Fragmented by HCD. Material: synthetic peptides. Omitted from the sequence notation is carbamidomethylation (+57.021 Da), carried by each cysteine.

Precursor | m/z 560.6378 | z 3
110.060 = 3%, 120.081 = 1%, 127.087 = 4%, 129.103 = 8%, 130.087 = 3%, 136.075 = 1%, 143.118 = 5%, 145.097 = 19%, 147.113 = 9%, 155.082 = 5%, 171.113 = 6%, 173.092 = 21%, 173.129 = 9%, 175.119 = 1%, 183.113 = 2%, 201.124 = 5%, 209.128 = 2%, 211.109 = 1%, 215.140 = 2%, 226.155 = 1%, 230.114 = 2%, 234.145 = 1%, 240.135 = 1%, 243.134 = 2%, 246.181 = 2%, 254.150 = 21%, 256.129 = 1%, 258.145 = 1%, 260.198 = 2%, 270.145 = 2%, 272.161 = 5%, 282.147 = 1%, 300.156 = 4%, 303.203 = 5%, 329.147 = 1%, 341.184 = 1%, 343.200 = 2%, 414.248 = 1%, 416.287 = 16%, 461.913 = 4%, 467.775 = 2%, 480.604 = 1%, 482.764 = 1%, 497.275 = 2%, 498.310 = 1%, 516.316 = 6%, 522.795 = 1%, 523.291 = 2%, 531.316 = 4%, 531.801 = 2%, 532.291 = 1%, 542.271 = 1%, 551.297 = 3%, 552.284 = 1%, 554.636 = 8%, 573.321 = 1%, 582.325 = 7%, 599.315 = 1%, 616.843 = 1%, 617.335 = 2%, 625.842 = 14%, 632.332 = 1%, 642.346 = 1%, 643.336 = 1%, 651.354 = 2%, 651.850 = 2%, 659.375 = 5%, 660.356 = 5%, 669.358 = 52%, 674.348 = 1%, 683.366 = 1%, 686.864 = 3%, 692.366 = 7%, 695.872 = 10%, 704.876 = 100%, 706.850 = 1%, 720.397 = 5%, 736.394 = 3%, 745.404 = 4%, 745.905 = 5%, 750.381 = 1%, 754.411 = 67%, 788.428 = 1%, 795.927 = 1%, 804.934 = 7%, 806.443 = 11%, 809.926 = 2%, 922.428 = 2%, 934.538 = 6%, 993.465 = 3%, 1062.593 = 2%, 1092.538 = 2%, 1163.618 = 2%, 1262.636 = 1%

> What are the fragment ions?
147.113 y1 +K, 246.181 y2 +V, 303.203 y3 +G, 416.287 y4 +L, 531.316 y5 +D, 659.375 y6 +Q, 806.443 y7 +F, 934.538 y8 +K, 467.775 y8²⁺, 1062.593 y9 +Q, 531.801 y9²⁺, 582.325 y10²⁺ +T, 625.842 y11²⁺ +S, 669.358 y12²⁺ +S, 704.876 y13²⁺ +A, 754.411 y14²⁺ +V, 804.934 y15²⁺ +T, 173.092 b2 +AT, 272.161 b3 +V, 343.200 b4 +A, 129.103 y1-H2O, 130.087 y1-NH3, 642.346 y6-NH3, 788.428 y7-H2O, 522.795 y9-H2O²⁺, 523.291 y9-NH3²⁺, 573.321 y10-H2O²⁺, 616.843 y11-H2O²⁺, 660.356 y12-H2O²⁺, 695.872 y13-H2O²⁺, 745.404 y14-H2O²⁺, 795.927 y15-H2O²⁺, 155.082 b2-H2O, 254.150 b3-H2O, 145.097 a2, 554.636 prec-H2O³⁺, 143.118 VA-CO internal, 171.113 VA internal, 173.129 TV-CO internal, 183.113 TV-H2O internal, 201.124 TV internal, 230.114 TQ internal, 240.135 VAS-H2O internal, 258.145 VAS internal, 532.291 QKFQ internal, 120.081 Imm-F, 745.905 y14-H2O²⁺ iso1

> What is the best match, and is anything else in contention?
ATVASSTQKFQDLGVK, 99%